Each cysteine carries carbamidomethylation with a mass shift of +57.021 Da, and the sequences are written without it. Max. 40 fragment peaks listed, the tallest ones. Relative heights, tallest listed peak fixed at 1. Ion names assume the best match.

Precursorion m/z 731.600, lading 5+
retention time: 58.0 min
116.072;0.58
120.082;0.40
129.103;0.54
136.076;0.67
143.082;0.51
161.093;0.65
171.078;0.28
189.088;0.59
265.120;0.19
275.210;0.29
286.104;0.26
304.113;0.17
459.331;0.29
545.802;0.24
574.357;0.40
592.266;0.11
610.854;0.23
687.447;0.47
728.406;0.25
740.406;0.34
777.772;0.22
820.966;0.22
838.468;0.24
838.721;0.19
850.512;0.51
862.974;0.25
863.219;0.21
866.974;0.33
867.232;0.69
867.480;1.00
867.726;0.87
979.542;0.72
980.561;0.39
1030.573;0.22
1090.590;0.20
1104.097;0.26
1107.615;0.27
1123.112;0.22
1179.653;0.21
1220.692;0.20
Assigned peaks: [(120.082, "imm F"), (129.103, "y1-H2O"), (136.076, "imm Y"), (161.093, "a2"), (171.078, "b2-H2O"), (189.088, "b2"), (265.120, "int. TY"), (275.210, "y2"), (286.104, "b3-H2O"), (304.113, "b3"), (459.331, "y4"), (545.802, "y9-NH3²⁺"), (574.357, "y5"), (610.854, "y10²⁺"), (687.447, "y6"), (850.512, "y7"), (979.542, "y8"), (1090.590, "y9-NH3"), (1107.615, "y9"), (1220.692, "y10")]
Proposed peptides:
* STDAYELKIANKLFGEKTYLFLQEYLDAIKK at M+1	90%
PTMs: none
Theoretical neutral mass: 3651.9440 Da
Backbone bonds with an ion: 10 of 30
Protein match: Serpin B3 (SERPINB3, P29508)
Protein positions: 95-125
Protein's organism: Homo sapiens

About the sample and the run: The sample originates from Homo sapiens. enzyme=trypsin. Fragmentation mode: HCD.